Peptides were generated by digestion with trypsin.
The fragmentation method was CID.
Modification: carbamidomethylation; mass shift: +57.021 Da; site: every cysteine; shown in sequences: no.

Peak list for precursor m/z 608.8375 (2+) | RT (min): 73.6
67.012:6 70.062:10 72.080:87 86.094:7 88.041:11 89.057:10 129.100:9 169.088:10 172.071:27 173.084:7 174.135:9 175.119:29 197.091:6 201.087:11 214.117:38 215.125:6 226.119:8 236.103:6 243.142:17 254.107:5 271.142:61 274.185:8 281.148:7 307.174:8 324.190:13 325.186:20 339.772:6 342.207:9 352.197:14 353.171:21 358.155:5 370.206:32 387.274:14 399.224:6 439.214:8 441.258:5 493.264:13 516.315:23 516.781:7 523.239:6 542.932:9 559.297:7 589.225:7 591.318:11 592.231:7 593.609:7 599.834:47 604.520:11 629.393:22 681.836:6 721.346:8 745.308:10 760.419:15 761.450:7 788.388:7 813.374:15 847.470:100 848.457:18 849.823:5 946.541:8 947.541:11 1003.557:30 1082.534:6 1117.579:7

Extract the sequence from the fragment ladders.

The precursor at m/z 608.8375, charge 2+, has a neutral mass of 1215.660 Da.

y series, reading in from the C-terminus, initial value water plus a proton (19.018):
y1 175.119: +156.101 = R
y2 274.185: +99.066 = V
y3 387.274: +113.089 = L/I
y4 516.315: +129.041 = E
y5 629.393: +113.078 = L/I
y7 847.470: +218.077 = a gap that could be A + M(+15.99), or M + S
y8 946.541: +99.071 = V
y9 1003.557: +57.016 = G
How far from the last y ion to MH+? 213.11 = a gap that could be G + R, or N + V

b ladder as read from the N-terminus, with a proton (1.007) as the base:
b2 214.117: +213.110 = a gap that could be G + R, or N + V
b3 271.142: +57.025 = G
b4 370.206: +99.064 = V

Partial sequence: [213.110 Da]GV[218.077 Da]LELVR. Each L may be isoleucine.

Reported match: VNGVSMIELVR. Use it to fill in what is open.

VN accounts for the 213.110 gap (calc. 213.111).
SM accounts for the 218.077 gap (calc. 218.073).
The peptide's calculated mass is 1215.665 Da.

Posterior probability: 0.99
Explained peaks: 175.119 [y1] | 274.185 [y2] | 387.274 [y3] | 516.315 [y4] | 629.393 [y5] | 847.470 [y7] | 946.541 [y8] | 1003.557 [y9] | 559.297 [y10 2+] | 214.117 [b2] | 271.142 [b3] | 370.206 [b4] | 197.091 [b2-NH3] | 352.197 [b4-H2O] | 813.374 [b8-NH3] | 243.142 [a3] | 599.834 [precursor-H2O 2+] | 172.071 [internal NG] | 72.080 [V immonium] | 86.094 [L/I immonium]